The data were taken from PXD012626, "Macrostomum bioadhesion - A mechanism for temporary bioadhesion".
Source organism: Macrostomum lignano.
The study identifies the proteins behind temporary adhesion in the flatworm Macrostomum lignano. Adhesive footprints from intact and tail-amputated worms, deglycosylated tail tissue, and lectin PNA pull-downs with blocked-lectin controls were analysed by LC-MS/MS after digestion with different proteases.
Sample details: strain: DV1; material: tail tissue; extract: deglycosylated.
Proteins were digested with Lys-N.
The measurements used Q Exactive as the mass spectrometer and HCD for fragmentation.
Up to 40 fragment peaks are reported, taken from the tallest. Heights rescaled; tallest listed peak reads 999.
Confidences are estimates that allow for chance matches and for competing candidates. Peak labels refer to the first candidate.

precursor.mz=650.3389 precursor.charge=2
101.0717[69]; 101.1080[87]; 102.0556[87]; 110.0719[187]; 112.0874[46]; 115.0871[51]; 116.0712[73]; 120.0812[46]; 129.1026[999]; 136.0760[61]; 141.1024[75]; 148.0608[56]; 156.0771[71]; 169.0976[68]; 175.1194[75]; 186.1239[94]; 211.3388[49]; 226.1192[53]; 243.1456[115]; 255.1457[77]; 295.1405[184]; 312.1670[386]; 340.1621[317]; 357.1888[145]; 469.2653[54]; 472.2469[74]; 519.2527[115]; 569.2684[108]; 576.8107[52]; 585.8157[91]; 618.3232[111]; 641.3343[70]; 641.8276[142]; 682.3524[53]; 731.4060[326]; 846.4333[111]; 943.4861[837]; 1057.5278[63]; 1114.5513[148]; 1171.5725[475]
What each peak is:
immonium Q	101.0717
a1	101.1080
immonium E	102.0556
immonium R-NH3	112.0874
y1	148.0608
b2-NH3	169.0976
b2	186.1239
b3-NH3	226.1192
b3	243.1456
b4-NH3	340.1621
b4	357.1888
b9^2+	469.2653
y8^2+	472.2469
y4	519.2527
b6	569.2684
b11^2+	576.8107
y5	618.3232
p-H2O^2+	641.3343
p-NH3^2+	641.8276
b7	682.3524
y6	731.4060
y7	846.4333
y8	943.4861
y9	1057.5278
y10	1114.5513
y11	1171.5725
Proposed sequence: KGGNPDLVRQSE (0.99)
Share of listed intensity explained: 62%
Neutral mass: 1298.663 Da
Order not fixed by the main ion series: Q10-S11